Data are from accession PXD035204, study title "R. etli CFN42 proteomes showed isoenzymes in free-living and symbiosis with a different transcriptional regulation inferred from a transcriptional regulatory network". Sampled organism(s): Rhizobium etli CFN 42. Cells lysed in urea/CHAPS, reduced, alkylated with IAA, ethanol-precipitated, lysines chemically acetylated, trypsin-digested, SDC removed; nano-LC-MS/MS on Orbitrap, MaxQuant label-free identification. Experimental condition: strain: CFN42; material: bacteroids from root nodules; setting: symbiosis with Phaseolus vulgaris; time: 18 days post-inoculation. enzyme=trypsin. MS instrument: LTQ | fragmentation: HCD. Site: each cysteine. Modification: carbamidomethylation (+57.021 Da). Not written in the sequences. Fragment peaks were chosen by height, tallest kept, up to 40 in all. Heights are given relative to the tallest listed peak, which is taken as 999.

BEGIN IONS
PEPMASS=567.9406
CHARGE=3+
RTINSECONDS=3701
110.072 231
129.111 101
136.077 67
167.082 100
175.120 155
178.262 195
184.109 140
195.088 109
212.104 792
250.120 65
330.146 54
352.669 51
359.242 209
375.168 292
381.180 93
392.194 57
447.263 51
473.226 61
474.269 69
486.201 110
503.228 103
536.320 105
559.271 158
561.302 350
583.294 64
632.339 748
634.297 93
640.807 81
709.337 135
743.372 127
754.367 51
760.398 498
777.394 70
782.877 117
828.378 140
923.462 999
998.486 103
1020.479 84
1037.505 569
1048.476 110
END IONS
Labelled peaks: y1 at 175.120, y5 at 634.297, y7 at 828.378, y9 at 998.486, y13^2+ at 754.367, y14^2+ at 782.877, b2 at 195.088, b6^2+ at 352.669, b7^2+ at 381.180, immonium H at 110.072
Assignment: HGWSVHGIGHGEWSR (0.99)
Mods: none
Share of listed intensity explained: 15%
Source protein: Probable nucleoside-diphosphate-sugar epimerase protein (RHE_CH00760, Q2KC62)
Species: Rhizobium etli
Measured neutral mass: 1700.800 Da
Order not fixed by the main ion series: W3-H6, G9-H10, G11-S14